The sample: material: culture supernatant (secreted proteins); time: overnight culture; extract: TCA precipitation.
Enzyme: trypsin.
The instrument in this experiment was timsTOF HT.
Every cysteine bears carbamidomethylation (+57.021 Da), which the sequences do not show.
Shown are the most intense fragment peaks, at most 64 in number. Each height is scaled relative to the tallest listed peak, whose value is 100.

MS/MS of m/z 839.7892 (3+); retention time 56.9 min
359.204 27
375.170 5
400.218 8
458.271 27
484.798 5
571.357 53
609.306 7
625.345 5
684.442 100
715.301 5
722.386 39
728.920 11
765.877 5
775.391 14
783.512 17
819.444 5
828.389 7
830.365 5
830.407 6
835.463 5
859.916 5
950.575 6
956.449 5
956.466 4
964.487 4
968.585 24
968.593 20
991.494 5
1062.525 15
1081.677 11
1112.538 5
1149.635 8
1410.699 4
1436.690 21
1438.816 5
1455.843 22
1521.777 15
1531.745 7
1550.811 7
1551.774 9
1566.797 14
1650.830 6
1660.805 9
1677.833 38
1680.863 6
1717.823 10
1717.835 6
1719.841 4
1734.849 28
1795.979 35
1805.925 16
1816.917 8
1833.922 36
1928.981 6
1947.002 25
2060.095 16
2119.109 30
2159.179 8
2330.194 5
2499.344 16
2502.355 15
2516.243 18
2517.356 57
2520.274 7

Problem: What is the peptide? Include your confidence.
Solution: FKAFN[+0.9840]LPN[+0.9840]GAPYNLQGVIIVPSR (highly likely, 90%)

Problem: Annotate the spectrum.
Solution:
359.204,y3
458.271,y4
571.357,y5
684.442,y6
783.512,y7
968.585,y9
484.798,y9²⁺
1081.677,y10
1455.843,y13
1795.979,y17
609.306,b5
722.386,b6
819.444,b7
991.494,b9
1062.525,b10
1436.690,b13
775.391,b14²⁺
1677.833,b15
1734.849,b16
1833.922,b17
1947.002,b18
2060.095,b19
2159.179,b20
950.575,y9-H2O
1438.816,y13-NH3
1531.745,b14-H2O
1660.805,b15-NH3
830.407,b15-H2O²⁺
1717.823,b16-NH3
1816.917,b17-NH3
1928.981,b18-H2O
1805.925,a17
2517.356,parent
375.170,PYN internal

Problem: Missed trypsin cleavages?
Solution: The chain stayed uncut after K2, which makes 1.